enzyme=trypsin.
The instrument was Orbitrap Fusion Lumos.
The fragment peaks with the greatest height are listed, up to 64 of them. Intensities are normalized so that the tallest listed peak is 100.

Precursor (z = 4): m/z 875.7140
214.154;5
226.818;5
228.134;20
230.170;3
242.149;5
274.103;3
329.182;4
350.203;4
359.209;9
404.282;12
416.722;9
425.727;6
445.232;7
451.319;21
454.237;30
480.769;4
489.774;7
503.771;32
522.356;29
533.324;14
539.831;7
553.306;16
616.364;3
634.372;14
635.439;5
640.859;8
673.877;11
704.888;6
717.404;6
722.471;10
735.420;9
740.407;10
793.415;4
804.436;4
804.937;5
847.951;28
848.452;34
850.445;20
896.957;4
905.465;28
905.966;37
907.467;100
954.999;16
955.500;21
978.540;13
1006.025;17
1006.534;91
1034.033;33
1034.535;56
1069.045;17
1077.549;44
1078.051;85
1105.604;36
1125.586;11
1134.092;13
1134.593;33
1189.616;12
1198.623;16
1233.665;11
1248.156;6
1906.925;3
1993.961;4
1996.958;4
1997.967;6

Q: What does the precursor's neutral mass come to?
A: 3498.827 Da [(m/z − 1.00728) × 4].

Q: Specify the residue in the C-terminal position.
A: That is lysine (K).

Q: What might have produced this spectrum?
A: (tmtpro)-VETTDGVVQLSGTVDSQAQSDRAESIAK(tmtpro) (prob. 99%)

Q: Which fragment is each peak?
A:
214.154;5 int. QL-CO
226.818;5 none
228.134;20 int. VQ
230.170;3 none
242.149;5 int. QL
274.103;3 int. TDG
329.182;4 int. QLS
350.203;4 none
359.209;9 none
404.282;12 b1
416.722;9 none
425.727;6 none
445.232;7 none
451.319;21 y1
454.237;30 none
480.769;4 none
489.774;7 none
503.771;32 none
522.356;29 y2
533.324;14 b2
539.831;7 y7^2
553.306;16 none
616.364;3 b3-H2O
634.372;14 b3
635.439;5 y3
640.859;8 y9^2
673.877;11 none
704.888;6 y10^2
717.404;6 b4-H2O
722.471;10 y4
735.420;9 b4
740.407;10 y11^2
793.415;4 none
804.436;4 y12^2
804.937;5 y12^2 iso1
847.951;28 y13^2
848.452;34 y13^2 iso1
850.445;20 b5
896.957;4 y14-NH3^2
905.465;28 y14^2
905.966;37 y14^2 iso1
907.467;100 b6
954.999;16 y15^2
955.500;21 y15^2 iso1
978.540;13 a7
1006.025;17 none
1006.534;91 b7
1034.033;33 y17^2
1034.535;56 y17^2 iso1
1069.045;17 y18-NH3^2
1077.549;44 y18^2
1078.051;85 y18^2 iso1
1105.604;36 b8
1125.586;11 y19-NH3^2
1134.092;13 y19^2
1134.593;33 y19^2 iso1
1189.616;12 y20-NH3^2
1198.623;16 none
1233.665;11 b9
1248.156;6 none
1906.925;3 none
1993.961;4 none
1996.958;4 none
1997.967;6 none

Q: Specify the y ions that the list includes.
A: y1, y2, y3, y4, y7, y9, y10, y11, y12, y13, y14, y15, y17, y18 and y19.